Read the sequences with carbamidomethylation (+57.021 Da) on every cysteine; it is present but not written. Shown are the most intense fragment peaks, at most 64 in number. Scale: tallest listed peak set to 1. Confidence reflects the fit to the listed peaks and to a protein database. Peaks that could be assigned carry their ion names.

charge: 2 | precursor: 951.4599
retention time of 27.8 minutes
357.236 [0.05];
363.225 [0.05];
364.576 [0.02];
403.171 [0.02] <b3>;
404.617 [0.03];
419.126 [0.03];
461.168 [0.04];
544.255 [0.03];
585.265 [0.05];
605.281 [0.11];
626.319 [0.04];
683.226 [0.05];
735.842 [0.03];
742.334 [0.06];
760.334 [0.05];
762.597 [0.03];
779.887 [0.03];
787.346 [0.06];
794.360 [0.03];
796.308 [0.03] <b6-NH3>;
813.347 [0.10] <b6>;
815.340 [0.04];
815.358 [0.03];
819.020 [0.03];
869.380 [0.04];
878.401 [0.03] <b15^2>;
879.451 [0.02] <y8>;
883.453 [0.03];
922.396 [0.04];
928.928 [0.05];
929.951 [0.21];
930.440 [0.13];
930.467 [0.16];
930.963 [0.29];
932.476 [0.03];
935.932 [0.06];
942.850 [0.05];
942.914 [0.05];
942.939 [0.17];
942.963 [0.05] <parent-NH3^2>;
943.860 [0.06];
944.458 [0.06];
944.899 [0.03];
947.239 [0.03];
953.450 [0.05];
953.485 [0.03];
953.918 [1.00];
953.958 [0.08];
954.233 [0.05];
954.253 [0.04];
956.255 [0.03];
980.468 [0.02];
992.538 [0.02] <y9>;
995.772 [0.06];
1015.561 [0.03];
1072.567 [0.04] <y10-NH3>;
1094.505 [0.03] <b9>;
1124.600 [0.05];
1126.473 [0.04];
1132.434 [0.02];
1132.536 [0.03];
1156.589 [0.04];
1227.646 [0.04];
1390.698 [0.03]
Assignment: CAK(+43.01)CLHPLANETFVAK
Certainty: long shot
Other candidates: (+43.01)-CAKCLHPLANETFVAK, long shot
Too few site-determining ions to place the modification firmly.
Measured neutral mass: 1900.905 Da

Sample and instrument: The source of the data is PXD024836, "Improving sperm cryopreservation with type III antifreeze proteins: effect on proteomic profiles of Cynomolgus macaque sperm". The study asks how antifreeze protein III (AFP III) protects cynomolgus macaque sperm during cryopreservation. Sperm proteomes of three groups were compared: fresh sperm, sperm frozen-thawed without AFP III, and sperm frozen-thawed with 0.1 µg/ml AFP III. Digest: trypsin. These spectra were measured on timsTOF Pro.